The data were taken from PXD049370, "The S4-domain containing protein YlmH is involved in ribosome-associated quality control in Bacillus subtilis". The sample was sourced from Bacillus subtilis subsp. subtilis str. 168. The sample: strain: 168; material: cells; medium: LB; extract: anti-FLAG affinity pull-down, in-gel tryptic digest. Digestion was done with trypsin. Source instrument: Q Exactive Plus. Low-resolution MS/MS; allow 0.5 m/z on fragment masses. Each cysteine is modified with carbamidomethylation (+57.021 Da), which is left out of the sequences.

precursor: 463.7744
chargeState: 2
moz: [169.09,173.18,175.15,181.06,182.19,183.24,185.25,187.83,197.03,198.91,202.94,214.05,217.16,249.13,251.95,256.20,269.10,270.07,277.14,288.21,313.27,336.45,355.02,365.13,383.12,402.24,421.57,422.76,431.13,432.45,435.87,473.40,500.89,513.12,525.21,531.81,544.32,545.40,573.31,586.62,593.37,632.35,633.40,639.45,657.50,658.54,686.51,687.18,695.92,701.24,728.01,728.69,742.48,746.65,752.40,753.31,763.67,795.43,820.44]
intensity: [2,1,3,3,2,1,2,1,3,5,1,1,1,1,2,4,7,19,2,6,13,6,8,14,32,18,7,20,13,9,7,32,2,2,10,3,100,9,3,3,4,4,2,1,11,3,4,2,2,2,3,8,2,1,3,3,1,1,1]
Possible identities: {"(ac)-VGAIAANIR": "fairly high"}
PTMs: acetylation on the N-terminus
Calculated monoisotopic mass: 925.5345 Da
Explained intensity: 61%
Cleavages seen: 6 of 8
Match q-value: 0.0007
Protein match: Large ribosomal subunit protein uL6 (rplF, P46898)
Precursor neutral mass: 925.534 Da
Labelled peaks:
- 175.15: y1
- 288.21: y2
- 402.24: y3
- 473.40: y4
- 544.32: y5
- 657.50: y6
- 270.07: b3
- 383.12: b4
- 525.21: b6
- 752.40: b8
- 181.06: b2-H2O
- 365.13: b4-H2O or y7^2+
- 545.40: y5 isotope
- 658.54: y6 isotope